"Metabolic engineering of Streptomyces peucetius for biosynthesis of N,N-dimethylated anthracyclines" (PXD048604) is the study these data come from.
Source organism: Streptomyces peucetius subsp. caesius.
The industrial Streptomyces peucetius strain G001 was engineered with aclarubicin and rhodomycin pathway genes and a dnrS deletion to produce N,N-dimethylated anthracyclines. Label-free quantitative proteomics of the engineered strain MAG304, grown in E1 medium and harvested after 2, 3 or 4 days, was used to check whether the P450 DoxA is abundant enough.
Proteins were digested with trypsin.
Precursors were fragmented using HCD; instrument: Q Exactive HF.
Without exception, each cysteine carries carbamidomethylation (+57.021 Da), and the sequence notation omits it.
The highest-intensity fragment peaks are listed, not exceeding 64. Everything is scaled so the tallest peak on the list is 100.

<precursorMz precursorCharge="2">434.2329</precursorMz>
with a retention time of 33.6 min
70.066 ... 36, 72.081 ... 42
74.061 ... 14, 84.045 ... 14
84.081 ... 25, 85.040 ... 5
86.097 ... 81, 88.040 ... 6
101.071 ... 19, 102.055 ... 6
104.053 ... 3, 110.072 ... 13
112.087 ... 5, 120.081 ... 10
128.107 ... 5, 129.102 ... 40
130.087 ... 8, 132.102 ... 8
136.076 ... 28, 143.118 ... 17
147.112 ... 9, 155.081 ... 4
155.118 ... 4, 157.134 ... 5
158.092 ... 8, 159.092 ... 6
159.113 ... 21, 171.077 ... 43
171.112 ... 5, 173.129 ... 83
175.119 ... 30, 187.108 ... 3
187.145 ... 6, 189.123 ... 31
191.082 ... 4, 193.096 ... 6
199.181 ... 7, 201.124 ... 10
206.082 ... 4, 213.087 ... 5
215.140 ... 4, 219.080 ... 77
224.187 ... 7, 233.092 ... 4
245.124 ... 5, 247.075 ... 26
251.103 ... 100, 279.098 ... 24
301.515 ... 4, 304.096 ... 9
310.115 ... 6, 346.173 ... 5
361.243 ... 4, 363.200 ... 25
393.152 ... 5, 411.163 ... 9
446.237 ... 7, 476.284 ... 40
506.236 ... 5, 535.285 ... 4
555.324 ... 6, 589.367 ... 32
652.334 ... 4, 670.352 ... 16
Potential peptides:
- DYLLTSR 0.99
Modified residues: none
Chemical formula: C38H62N10O13
Share of listed intensity explained: 36%
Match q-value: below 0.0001
Protein: Acyl-ACP desaturase (OGH68_32470, A0ABY6III7)
Position in protein: 127-133
Precursor neutral mass: 866.451 Da
Residues whose order the peaks leave open: D1-Y2, T5-S6
Assigned peaks: immonium T 74.061; immonium L/I 86.097; a1 88.040; immonium R-NH3 112.087; immonium Y 136.076; y1-NH3 158.092; y1 175.119; y2-NH3 245.124; a2 251.103; b2 279.098; y3-NH3 346.173; y3 363.200; y4 476.284; y5 589.367